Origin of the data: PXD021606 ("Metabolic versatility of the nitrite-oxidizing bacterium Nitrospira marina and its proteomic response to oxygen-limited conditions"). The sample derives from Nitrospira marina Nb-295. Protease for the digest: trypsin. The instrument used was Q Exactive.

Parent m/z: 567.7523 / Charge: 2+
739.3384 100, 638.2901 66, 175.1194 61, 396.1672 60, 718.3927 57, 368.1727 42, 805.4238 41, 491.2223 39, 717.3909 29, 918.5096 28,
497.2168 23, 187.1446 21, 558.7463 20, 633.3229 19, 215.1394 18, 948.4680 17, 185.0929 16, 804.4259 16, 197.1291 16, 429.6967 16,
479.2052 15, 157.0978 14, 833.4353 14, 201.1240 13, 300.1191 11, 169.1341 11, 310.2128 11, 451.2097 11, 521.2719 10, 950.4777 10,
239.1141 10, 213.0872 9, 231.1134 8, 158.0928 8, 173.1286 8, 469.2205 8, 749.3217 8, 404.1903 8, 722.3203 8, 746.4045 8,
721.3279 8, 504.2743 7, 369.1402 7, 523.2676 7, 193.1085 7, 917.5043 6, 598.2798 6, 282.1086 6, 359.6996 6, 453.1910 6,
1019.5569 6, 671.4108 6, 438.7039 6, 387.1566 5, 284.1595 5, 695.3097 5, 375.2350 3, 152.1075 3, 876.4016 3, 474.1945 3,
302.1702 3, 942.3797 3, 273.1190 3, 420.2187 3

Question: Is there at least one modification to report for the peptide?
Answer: Yes, the peptide bears cyclisation to pyroglutamate on the N-terminus.

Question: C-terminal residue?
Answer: R, arginine.

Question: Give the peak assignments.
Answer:
y1 +R 175.1194
y3 +ND 404.1903
y4 +S 491.2223
y5 +F 638.2901
y6 +T 739.3384
y7 +H 876.4016
y7^2 438.7039
b3 +(-17.03)-QFH 396.1672
b4 +T 497.2168
y1-NH3 158.0928
y2-NH3 273.1190
y4-NH3 474.1945
y6-H2O 721.3279
y6-NH3 722.3203
y7-H2O^2 429.6967
b4-H2O 479.2052
b8-H2O 942.3797
a2 231.1134
a3 368.1727
a4 469.2205
parent-H2O^2 558.7463
int. HT 239.1141

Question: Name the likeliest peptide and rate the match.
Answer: {"(-17.03)-QFHTFSNDR": "99%"}

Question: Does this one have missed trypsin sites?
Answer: The peptide contains none.

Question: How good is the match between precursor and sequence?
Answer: Calculated m/z: 567.7518; error: +0.9 ppm.

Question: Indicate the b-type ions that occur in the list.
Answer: b3 and b4.

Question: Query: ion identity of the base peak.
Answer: The ion y6 gives the peak at m/z 739.3384; it corresponds to the last 6 residues (TFSNDR), charge 1+.